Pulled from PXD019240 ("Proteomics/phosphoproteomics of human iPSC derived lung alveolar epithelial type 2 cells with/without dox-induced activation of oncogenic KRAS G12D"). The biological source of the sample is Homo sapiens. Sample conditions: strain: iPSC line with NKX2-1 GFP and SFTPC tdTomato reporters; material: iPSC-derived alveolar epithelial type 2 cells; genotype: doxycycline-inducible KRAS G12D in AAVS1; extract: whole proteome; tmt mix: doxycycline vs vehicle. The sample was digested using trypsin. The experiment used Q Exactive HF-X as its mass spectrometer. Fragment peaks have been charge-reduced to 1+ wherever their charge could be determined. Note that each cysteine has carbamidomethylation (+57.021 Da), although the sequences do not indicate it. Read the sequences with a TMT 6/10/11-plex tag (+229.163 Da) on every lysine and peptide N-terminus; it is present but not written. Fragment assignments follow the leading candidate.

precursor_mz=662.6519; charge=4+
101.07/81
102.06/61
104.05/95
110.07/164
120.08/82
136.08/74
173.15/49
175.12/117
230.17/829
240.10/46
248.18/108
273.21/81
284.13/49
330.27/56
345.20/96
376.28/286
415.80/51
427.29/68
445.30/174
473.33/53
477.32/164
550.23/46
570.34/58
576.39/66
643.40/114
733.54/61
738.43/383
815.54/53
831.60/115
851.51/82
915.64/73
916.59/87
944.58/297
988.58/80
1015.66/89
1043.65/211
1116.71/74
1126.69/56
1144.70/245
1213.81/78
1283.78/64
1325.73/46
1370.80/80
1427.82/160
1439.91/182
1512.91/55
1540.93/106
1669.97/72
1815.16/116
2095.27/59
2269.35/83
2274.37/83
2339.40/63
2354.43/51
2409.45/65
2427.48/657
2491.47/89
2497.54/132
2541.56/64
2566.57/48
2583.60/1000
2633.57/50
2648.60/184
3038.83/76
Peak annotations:
376.28 y1
733.54 y2
345.20 b1
815.54 b3
944.58 b4
1043.65 b5
1144.70 b6
1370.80 b8
1427.82 b9
915.64 y4-64
1213.81 y7-64
1439.91 y9-64
1126.69 b6-18
916.59 a4
1015.66 a5
1116.71 a6
101.07 imm. Q
102.06 imm. E
104.05 imm. M
230.17 tag ion
Call: DLKEVTPEGLQM[Oxidation]VKK
Confidence: 99%
PTMs: oxidation on M12; Monoisotopic mass: 2646.5802 Da; Intensity explained: 37%; Cleavages seen: 9 of 14; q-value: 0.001; Taxon: Homo sapiens; Neutral mass: 2646.578 Da